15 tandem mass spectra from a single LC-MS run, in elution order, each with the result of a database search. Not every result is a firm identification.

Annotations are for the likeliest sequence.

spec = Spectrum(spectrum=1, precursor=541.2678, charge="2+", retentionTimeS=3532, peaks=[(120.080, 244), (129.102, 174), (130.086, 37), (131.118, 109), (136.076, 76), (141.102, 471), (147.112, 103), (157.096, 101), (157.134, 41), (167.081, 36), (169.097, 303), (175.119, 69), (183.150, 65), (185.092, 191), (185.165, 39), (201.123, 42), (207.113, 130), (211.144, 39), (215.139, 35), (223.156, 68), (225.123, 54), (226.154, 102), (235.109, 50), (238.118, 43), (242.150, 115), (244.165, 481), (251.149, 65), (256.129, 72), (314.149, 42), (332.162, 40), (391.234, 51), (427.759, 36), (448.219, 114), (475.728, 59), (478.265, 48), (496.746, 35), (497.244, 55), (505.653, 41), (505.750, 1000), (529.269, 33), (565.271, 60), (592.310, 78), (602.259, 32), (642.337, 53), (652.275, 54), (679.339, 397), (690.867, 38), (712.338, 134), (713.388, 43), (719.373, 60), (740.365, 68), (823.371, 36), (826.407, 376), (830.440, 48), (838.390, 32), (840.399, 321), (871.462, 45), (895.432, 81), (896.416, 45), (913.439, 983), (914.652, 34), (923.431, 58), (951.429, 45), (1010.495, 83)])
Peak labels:
120.080 immonium F
129.102 y1-18
130.086 y1-17
141.102 a2
147.112 y1
157.096 internal-PS-28
167.081 internal-PS-18
169.097 b2
185.092 internal-PS
207.113 internal-SF-28
226.154 y2-18
235.109 internal-SF
238.118 b3-18
244.165 y2
256.129 b3
314.149 internal-PSF-18
332.162 internal-PSF
391.234 y3
448.219 y8-18^2+
478.265 y4
496.746 y9-18^2+
505.750 y9^2+
592.310 y5
679.339 y6
826.407 y7
895.432 y8-18
896.416 y8-17
913.439 y8
1010.495 y9
Interpretation: APSFSNSFPK
Confidence: near certain
Modifications: none | Stretches of unproven order: none

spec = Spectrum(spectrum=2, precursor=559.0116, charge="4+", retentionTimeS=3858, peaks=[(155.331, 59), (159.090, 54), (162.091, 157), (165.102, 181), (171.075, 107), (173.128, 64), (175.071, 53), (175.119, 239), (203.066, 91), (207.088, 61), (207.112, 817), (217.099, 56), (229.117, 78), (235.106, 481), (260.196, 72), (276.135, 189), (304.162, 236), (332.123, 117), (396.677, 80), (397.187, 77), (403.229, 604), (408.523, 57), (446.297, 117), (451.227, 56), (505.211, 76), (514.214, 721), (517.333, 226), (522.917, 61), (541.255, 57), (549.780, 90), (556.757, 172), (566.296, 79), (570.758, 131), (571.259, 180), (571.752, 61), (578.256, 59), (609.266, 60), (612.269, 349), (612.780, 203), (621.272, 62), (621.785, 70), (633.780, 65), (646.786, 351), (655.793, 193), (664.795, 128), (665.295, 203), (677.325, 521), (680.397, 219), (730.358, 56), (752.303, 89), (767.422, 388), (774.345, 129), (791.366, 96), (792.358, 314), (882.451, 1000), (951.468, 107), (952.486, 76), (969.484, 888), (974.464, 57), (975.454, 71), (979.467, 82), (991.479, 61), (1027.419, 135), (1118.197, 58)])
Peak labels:
175.119 y1
276.135 b2
304.162 y2
396.677 y6^2+
403.229 y3
505.211 b9-18^2+
514.214 b9^2+
566.296 y4
570.758 b10^2+
571.259 b10^2+ M+1
612.269 b11-18^2+
621.272 b11^2+
655.793 b12-18^2+
664.795 b12^2+
665.295 b12^2+ M+1
677.325 y5
774.345 y6-18
792.358 y6
974.464 y8-18
975.454 y8-17
1027.419 b9
Interpretation: FQSSHHSTDITSLDQ[Ammonia-loss]YVER
Confidence: likely

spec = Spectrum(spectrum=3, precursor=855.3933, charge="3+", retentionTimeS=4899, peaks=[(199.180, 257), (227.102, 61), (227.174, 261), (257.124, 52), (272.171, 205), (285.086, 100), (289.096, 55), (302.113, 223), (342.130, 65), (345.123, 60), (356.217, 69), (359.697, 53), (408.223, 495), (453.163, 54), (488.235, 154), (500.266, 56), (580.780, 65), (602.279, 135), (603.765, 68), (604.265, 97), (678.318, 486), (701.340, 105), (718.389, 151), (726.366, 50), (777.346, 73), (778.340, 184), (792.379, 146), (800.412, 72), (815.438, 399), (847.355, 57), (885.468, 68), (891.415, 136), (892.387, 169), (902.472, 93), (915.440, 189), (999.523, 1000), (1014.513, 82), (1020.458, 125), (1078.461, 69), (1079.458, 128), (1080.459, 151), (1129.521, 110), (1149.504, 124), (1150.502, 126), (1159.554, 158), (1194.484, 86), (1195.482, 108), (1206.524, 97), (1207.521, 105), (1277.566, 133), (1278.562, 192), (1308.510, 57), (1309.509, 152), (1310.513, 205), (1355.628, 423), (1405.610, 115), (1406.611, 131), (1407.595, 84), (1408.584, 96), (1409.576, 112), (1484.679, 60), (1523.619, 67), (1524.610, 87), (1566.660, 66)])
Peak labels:
257.124 internal-GAQ
272.171 y2
345.123 internal-C[Carbamidomethyl]PS
359.697 y6^2+
408.223 y7^2+
500.266 y9^2+
603.765 b10^2+
604.265 b10^2+ M+1
718.389 y6
778.340 b6
815.438 y7
891.415 b7
902.472 y8
999.523 y9
1020.458 b8
1149.504 b9
1150.502 b9 M+1
1159.554 y10
1206.524 b10
1207.521 b10 M+1
1277.566 b11
1278.562 b11 M+1
1405.610 b12
1406.611 b12 M+1
Interpretation: GIFC[Carbamidomethyl]HYLEEGAQC[Carbamidomethyl]PSPPSYVPR
Confidence: very likely
Modifications: carbamidomethylation on C4 and carbamidomethylation on C13 | Stretches of unproven order: G1-Y6, P17-V20, P21-R22

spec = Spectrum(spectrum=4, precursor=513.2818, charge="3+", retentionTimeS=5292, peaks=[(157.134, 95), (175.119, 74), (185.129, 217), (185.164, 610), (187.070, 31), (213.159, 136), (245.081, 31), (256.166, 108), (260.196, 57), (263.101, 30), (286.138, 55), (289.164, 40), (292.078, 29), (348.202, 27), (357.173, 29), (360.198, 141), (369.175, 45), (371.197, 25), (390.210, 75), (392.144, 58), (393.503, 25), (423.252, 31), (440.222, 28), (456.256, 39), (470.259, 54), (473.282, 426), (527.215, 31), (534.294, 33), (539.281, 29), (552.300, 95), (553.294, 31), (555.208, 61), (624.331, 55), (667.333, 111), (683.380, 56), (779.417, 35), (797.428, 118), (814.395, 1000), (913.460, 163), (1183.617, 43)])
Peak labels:
157.134 a2
175.119 y1
185.129 b2
256.166 b3
286.138 internal-AVD
289.164 y2
360.198 y3
456.256 y4-17
470.259 b5
473.282 y4
624.331 b7-18
683.380 y6
797.428 y7
1183.617 y11
Interpretation: LAAVDATVNQ[Ammonia-loss]VLANR
Confidence: toss-up
Competing matches: LAAVDATVN[Ammonia-loss]QVLANR - long shot

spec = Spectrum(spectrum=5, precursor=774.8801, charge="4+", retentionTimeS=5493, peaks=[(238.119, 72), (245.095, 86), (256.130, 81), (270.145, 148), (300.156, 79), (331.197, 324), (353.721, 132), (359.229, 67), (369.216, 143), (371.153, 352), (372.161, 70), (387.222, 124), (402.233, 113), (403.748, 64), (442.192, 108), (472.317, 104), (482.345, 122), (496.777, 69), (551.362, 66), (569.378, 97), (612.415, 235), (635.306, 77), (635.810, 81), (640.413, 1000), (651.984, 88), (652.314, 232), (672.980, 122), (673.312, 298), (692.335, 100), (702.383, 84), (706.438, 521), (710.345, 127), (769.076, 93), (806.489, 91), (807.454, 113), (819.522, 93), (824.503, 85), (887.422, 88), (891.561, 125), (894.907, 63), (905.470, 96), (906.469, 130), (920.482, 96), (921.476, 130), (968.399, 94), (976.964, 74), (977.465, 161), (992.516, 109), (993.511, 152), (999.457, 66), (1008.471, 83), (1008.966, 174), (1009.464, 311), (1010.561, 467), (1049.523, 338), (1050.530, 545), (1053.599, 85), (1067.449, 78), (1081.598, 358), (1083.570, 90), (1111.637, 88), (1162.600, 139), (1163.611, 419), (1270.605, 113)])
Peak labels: nothing assigned
Interpretation: no peptide assigned

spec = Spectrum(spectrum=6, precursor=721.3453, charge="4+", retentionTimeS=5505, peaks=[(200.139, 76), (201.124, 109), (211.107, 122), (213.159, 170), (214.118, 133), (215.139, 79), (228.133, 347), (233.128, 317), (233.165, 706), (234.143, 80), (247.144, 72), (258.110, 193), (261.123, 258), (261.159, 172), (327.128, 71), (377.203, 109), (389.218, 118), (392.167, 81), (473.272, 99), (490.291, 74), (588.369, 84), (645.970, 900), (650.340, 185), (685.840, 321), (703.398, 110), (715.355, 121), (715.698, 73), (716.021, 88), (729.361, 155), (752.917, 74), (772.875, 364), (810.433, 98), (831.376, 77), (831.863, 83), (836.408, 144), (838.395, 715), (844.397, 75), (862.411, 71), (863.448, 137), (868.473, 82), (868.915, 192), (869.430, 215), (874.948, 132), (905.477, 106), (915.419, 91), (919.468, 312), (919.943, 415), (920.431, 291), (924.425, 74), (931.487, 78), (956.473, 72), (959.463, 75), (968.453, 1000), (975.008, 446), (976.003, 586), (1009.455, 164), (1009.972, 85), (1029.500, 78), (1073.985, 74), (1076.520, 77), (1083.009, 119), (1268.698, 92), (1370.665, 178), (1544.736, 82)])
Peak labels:
233.165 a2
234.143 y2
261.159 b2
389.218 b3
473.272 y8^2+
588.369 y5
703.398 y6
715.355 b12^2+
838.395 b14-18^2+
844.397 y14^2+
915.419 y15-18^2+
924.425 y15^2+
1009.455 y17^2+
1073.985 y18-18^2+
1083.009 y18^2+
Interpretation: FIQESIFGIC[Carbamidomethyl]PHM[Dioxidation]TEDNKDLIQSK
Confidence: long shot

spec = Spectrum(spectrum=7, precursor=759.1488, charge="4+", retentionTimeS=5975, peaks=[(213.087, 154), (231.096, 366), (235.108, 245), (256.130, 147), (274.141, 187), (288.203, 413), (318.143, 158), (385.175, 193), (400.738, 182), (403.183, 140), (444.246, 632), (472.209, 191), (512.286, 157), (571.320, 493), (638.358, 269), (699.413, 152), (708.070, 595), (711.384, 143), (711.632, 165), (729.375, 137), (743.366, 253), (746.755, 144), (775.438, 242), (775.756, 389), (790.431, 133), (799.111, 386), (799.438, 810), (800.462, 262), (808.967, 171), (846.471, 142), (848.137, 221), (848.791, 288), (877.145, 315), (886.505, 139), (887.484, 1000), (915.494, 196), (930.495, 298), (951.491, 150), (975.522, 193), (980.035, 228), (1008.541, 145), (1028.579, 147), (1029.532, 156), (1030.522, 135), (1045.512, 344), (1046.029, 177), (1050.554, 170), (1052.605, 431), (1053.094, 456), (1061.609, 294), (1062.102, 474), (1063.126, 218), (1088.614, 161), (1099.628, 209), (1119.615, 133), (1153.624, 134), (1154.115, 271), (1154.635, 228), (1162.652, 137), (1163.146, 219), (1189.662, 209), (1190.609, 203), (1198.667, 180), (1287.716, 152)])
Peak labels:
256.130 b3-18
274.141 b3
288.203 y2
385.175 b4-18
400.738 y7^2+
403.183 b4
472.209 b5-18
571.320 y5
699.413 y6
800.462 y7
848.791 y23^3+
915.494 y8
1028.579 y9
1099.628 y10
1154.635 y21-18^2+
1198.667 y11
Interpretation: TATESFASDPILYRP[Oxidation]VAVALDTKGPEIR
Confidence: long shot
Competing matches: TATESFASDP[Oxidation]ILYRPVAVALDTKGPEIR - long shot

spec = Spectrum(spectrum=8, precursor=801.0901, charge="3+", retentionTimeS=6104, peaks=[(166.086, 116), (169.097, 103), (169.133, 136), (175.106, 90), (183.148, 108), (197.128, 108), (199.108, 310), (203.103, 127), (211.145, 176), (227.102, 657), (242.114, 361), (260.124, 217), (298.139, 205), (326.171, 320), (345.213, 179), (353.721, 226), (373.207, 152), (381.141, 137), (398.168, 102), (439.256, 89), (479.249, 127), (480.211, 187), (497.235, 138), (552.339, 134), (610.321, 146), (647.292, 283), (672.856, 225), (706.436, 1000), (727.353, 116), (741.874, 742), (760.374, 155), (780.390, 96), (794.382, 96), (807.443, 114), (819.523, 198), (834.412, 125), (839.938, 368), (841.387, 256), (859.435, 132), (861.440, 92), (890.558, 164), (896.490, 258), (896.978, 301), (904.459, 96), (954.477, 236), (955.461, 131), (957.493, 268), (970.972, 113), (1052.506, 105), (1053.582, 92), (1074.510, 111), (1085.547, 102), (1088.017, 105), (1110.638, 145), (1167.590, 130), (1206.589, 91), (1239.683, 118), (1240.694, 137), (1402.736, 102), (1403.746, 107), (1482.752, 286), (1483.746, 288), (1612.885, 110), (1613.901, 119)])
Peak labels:
326.171 internal-PEV
381.141 b4-17
398.168 b4
439.256 internal-PEVI
480.211 b5-17
497.235 b5
552.339 internal-PEVIL
610.321 b6
727.353 y8
741.874 y15^2+
839.938 y17^2+
841.387 y9
896.490 y18^2+
954.477 y10
1167.590 y12
1482.752 y15
1483.746 y15 M+1
Interpretation: GNPEVILPVPAFNVINGGSHAGNK
Confidence: very likely
Modifications: none | Stretches of unproven order: G1-E4, P8-V9, P10-F12, N13-V14, G17-K24

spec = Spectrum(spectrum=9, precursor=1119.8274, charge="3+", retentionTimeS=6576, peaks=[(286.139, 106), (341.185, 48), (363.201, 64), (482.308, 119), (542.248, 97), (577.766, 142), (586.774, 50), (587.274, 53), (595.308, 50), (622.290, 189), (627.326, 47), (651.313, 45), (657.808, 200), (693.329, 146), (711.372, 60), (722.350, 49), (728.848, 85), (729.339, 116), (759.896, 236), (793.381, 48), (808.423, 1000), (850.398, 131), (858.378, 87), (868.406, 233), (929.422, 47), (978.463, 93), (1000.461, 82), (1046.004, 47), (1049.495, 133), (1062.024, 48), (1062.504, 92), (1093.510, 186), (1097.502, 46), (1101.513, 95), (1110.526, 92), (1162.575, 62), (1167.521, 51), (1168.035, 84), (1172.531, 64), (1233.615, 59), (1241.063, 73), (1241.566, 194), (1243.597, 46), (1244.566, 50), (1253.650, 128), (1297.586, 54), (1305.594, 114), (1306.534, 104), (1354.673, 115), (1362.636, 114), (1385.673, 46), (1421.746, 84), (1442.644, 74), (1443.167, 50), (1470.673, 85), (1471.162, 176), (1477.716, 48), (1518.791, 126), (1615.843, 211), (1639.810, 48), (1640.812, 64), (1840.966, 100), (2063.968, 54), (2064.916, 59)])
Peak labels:
286.139 b3
651.313 y5
722.350 y6
850.398 y7
978.463 y8
1046.004 y18^2+
1049.495 y9
1101.513 y19-18^2+
1110.526 y19^2+
1162.575 y10
1168.035 y20^2+
1233.615 y11
1241.566 y21^2+
1297.586 y22-17^2+
1362.636 y23^2+
1442.644 y24^2+
1471.162 y25^2+
1477.716 y13
Interpretation: LDGMGC[Carbamidomethyl]LEFDEERAQQ[Deamidated]EDAIAQQAFEEAR
Confidence: toss-up
Competing matches: LDGMGC[Carbamidomethyl]LEFDEERAQ[Deamidated]QEDAIAQQAFEEAR - toss-up

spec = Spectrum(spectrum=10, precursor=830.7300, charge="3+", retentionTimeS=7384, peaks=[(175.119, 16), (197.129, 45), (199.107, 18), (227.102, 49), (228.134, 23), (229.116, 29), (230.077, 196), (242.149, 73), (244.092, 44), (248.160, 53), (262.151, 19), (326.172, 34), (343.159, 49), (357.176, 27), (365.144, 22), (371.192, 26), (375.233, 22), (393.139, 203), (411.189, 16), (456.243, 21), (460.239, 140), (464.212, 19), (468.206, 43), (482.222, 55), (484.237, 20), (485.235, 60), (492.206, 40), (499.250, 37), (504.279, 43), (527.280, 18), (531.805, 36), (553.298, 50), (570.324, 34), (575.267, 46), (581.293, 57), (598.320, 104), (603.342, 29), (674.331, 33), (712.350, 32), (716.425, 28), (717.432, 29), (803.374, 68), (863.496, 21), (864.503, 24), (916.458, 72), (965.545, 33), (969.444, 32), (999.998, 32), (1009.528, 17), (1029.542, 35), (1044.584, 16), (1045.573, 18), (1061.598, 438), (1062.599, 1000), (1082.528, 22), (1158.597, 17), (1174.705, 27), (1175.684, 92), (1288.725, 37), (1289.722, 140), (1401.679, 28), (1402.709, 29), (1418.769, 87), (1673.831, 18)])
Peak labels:
230.077 b2
248.160 y2
326.172 internal-VPE
357.176 internal-LDQ
365.144 a3
371.192 internal-QEI
393.139 b3
460.239 y4
464.212 a4
484.237 internal-PEVSA
492.206 b4
575.267 y5
674.331 y6
803.374 y7
916.458 y8
1029.542 y9
1158.597 y10
1401.679 y12
Interpretation: DNYVPEVSALDQEIIEVDPDTK with an M+1 precursor
Confidence: toss-up
Competing matches: DNYVPEVSALDQ[Deamidated]EIIEVDPDTK - long shot

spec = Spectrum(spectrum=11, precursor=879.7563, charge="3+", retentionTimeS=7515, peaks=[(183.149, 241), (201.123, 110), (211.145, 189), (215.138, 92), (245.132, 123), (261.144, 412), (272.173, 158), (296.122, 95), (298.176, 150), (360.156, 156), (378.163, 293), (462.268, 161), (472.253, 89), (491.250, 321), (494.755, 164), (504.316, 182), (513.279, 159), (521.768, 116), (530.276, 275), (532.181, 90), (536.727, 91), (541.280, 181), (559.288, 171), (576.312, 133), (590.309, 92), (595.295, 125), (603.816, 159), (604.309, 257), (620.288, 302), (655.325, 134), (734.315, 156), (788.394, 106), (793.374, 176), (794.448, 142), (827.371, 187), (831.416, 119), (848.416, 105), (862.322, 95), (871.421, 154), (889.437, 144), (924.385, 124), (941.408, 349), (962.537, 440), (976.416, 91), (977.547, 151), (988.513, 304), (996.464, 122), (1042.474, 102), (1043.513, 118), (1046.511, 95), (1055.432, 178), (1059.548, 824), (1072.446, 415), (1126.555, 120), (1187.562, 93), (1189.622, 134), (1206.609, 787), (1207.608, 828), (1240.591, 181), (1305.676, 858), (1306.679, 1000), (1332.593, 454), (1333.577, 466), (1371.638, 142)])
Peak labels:
261.144 y2
298.176 internal-PIS
462.268 b4
494.755 b9^2+
521.768 b10-17^2+
530.276 b10^2+
559.288 b5-17
576.312 b5
595.295 b11-17^2+
603.816 b11^2+
788.394 b7
871.421 b8-18
889.437 b8
988.513 b9
1059.548 b10
1206.609 b11
1207.608 b11 M+1
1305.676 b12
1306.679 b12 M+1
1332.593 y12
Interpretation: KIGYNPDTVAFVPISGWNGDNMLE
Confidence: very likely
Modifications: none | Stretches of unproven order: K1-Y4, P6-D7, P13-M22, L23-E24

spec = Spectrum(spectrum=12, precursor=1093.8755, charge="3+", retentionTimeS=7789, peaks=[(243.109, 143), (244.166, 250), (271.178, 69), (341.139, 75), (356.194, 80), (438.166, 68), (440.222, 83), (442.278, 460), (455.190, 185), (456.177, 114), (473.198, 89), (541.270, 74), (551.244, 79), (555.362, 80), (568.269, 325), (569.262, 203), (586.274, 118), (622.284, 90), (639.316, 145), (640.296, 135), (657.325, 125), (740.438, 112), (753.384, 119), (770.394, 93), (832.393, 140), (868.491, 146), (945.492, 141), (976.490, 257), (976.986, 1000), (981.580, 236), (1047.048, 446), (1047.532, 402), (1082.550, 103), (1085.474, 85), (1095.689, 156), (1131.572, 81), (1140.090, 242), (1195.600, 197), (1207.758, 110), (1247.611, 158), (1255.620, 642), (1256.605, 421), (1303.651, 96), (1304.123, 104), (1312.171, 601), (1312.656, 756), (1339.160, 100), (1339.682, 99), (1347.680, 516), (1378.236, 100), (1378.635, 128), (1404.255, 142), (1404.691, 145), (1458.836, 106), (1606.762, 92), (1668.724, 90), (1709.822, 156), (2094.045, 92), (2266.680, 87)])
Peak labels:
243.109 internal-QN
341.139 b4-18
356.194 internal-LQN
442.278 y4
455.190 b5-18
456.177 b5-17
473.198 b5
555.362 y5
568.269 b6-18
569.262 b6-17
586.274 b6
639.316 b7-18
640.296 b7-17
657.325 b7
740.438 y7
753.384 b8-17
770.394 b8
868.491 y8
981.580 y9
1047.048 y19^2+
1131.572 y20-17^2+
1140.090 y20^2+
1195.600 y21-17^2+
1207.758 y11
1255.620 y22^2+
1303.651 y23-17^2+
1312.171 y23^2+
1339.160 y24-17^2+
1347.680 y24^2+
1458.836 y13
Interpretation: ETGANLAICQWGFDDEANHLLLQNALPAVR
Confidence: very likely
Modifications: none | Stretches of unproven order: E1-N5, C9-Q10, G12-A17, N18-H19, N24-A25, P27-R30

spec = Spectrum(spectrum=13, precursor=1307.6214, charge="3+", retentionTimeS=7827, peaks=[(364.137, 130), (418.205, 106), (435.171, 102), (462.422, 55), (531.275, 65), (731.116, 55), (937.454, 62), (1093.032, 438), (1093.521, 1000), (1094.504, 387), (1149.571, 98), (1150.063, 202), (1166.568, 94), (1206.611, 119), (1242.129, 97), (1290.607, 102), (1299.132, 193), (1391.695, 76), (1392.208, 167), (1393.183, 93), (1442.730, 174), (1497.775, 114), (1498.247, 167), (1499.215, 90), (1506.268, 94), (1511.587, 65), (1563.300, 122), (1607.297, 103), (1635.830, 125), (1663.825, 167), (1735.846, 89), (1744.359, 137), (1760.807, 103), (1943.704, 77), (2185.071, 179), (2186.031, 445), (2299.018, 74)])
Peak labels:
364.137 b3
418.205 y4
435.171 b4
1093.521 y19^2+
1150.063 y20^2+
1206.611 y21^2+
1242.129 y22^2+
1290.607 y23-17^2+
1299.132 y23^2+
1392.208 y25^2+
1442.730 y26^2+
1497.775 y27-18^2+
1498.247 y27-17^2+
1563.300 y28^2+
1663.825 y31^2+
1735.846 b17
2186.031 y19
Interpretation: TMMAC[Carbamidomethyl]GGSIQTSVNALIPDVLGHC[Carbamidomethyl]Q[Deamidated]LFEETQIGGER
Confidence: long shot
Competing matches: TMMAC[Carbamidomethyl]GGSIQTSVNALIPDVLGHC[Carbamidomethyl]QLFEETQ[Deamidated]IGGER - long shot

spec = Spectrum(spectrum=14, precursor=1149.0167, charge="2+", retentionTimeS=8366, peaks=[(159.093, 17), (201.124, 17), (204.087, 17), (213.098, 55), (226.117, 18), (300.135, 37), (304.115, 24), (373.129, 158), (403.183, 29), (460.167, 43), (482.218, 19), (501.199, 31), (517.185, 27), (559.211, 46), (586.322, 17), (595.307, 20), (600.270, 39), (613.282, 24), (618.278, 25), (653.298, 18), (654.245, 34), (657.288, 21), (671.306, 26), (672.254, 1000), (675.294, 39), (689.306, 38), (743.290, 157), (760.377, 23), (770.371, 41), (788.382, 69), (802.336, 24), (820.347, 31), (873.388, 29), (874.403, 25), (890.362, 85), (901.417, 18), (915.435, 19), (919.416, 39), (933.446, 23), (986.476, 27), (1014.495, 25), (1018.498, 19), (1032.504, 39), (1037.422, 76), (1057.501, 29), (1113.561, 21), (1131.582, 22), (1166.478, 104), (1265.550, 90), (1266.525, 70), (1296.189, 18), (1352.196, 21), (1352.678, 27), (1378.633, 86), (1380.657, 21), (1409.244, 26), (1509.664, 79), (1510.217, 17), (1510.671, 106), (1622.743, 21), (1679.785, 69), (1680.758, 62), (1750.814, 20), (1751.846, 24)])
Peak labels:
159.093 immonium W
213.098 y2
300.135 internal-P[Oxidation]W
304.115 internal-SDT
373.129 y3
403.183 b4
460.167 internal-P[Oxidation]WC[Carbamidomethyl]
517.185 internal-P[Oxidation]WC[Carbamidomethyl]G
559.211 y4
600.270 b7-18
618.278 b7
657.288 b8-18
672.254 y5
675.294 b8
743.290 y6
770.371 b9-18
788.382 b9
890.362 y7
901.417 b10-18
919.416 b10
1014.495 b11-18
1032.504 b11
1037.422 y8
1113.561 b12-18
1131.582 b12
1166.478 y9
1265.550 y10
1378.633 y11
1509.664 y12
1510.671 y12 M+1
1622.743 y13
1679.785 y14
1750.814 y15
Interpretation: VSDTGSAGLMLVEFFAP[Oxidation]WC[Carbamidomethyl]GH
Confidence: likely
Competing matches: VSDTGSAGLMLVEFFAPW[Oxidation]C[Carbamidomethyl]GH - long shot

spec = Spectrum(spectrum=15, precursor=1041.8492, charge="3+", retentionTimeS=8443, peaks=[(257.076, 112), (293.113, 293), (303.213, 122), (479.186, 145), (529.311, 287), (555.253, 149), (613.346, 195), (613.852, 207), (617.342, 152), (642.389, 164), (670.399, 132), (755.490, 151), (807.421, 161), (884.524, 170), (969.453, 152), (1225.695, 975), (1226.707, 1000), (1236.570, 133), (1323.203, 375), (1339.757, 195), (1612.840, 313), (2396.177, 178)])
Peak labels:
293.113 b2
303.213 y2
479.186 b3
529.311 y4
613.346 y10^2+
613.852 y10^2+ M+1
642.389 y5
755.490 y6
884.524 y7
1225.695 y10
1226.707 y10 M+1
Interpretation: YEWPQEEAAGFTDFLLPMLELIPEKR with an M+1 precursor
Confidence: toss-up
Competing matches: YEWPQ[Deamidated]EEAAGFTDFLLPMLELIPEKR - long shot

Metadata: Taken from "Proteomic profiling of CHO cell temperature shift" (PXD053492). Material from Cricetulus griseus was analysed. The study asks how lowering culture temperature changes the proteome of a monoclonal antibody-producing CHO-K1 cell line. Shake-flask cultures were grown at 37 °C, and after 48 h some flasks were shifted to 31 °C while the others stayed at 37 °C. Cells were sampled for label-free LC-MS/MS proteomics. Experimental condition: strain: CHO-K1 (monoclonal antibody producing); material: cells; medium: SFM-II; treatment: 37 °C (no shift). The digest was prepared with trypsin. Mass spectrometer Orbitrap Eclipse, fragmentation HCD.